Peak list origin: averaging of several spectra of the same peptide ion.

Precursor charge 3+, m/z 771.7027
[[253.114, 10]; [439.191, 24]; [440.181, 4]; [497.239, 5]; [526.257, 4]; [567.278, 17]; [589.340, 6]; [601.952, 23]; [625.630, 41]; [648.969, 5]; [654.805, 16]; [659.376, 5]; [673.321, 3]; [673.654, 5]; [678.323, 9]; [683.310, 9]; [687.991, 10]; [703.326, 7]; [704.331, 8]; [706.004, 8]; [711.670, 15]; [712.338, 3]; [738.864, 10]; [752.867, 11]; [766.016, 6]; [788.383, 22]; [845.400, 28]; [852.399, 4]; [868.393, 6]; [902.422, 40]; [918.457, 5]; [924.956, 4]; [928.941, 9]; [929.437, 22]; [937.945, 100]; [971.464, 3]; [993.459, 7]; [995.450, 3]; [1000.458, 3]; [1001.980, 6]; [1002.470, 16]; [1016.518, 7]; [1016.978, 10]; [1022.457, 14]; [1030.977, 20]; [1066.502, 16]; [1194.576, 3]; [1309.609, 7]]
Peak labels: b18++ = 937.95, b17++ = 902.42, b16++ = 845.40, y3 = 439.19, b18-NH3++ = 929.44, b15++ = 788.38, b19++ = 1030.98, internal-PVANNA = 567.28, b12++ = 654.81, b20++ = 1066.50, b19-NH3++ = 1022.46, b14++ = 752.87, y2 = 253.11, b18-H2O++ = 928.94, b13++ = 703.33, precursor-NH3+++ = 766.02
Call: GPIENLFDHVADPVANNAWAY
Confidence: highly likely
Next best: -
Molecular formula: C106H149N27O32 | Monoisotopic mass: 2312.0862 Da | Explained intensity: 58% | Bond coverage: 9 of 20

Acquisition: Species: Zea mays. Fragmentation = CID.